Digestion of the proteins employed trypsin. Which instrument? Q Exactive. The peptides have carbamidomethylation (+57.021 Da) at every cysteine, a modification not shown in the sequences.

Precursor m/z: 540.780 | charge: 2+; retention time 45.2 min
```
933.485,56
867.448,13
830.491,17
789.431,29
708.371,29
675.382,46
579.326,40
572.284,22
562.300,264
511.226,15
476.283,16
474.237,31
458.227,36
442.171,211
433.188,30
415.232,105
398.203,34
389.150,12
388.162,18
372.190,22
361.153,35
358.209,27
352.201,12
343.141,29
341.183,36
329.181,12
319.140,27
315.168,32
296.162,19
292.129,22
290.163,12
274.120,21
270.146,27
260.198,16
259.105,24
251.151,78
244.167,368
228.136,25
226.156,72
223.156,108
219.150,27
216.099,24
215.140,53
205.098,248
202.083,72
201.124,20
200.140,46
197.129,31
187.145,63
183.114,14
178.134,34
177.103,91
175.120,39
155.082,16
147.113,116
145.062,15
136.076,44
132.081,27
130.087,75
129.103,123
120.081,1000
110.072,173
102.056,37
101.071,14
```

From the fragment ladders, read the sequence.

The uncharged mass of the precursor at m/z 540.780 (2+) is 1079.545 Da.

In the y series, reading runs from the C-terminus and begins at water plus a proton (19.018):
y1 147.113: +128.095 = K
y2 244.167: +97.054 = P
y3 358.209: +114.042 = N
y4 415.232: +57.023 = G
y5 562.300: +147.068 = F
y6 675.382: +113.082 = L/I
y7 789.431: +114.049 = N
y9 933.485: +144.054 = a gap that could be G + S
The gap from the last y ion to the whole peptide (MH+) is 147.07, which corresponds to F

b ladder from the N-terminus, baseline proton = 1.007:
b2 205.098: +204.091 = a gap that could be F + G
b3 292.129: +87.031 = S

The complement of y 933.485 lies 57.02 from b 205.098: G

Match = FGSNIFGNPK, mass (calc.) = 1079.540 Da. Telling L from I takes more than these masses.

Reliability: very strong
What each peak is:
- 120.081: F immonium
- 129.103: y1-H2O
- 130.087: y1-NH3
- 145.062: int GS
- 147.113: y1
- 177.103: a2
- 200.140: int NI-CO
- 202.083: int SN
- 205.098: b2
- 226.156: y2-H2O
- 228.136: int NI
- 244.167: y2
- 259.105: int GSN
- 274.120: b3-H2O
- 292.129: b3
- 315.168: int SNI
- 319.140: int FGN
- 341.183: y3-NH3
- 358.209: y3
- 372.190: int GSNI
- 388.162: b4-H2O
- 389.150: b4-NH3
- 398.203: y4-NH3
- 415.232: y4
- 562.300: y5
- 675.382: y6
- 789.431: y7
- 933.485: y9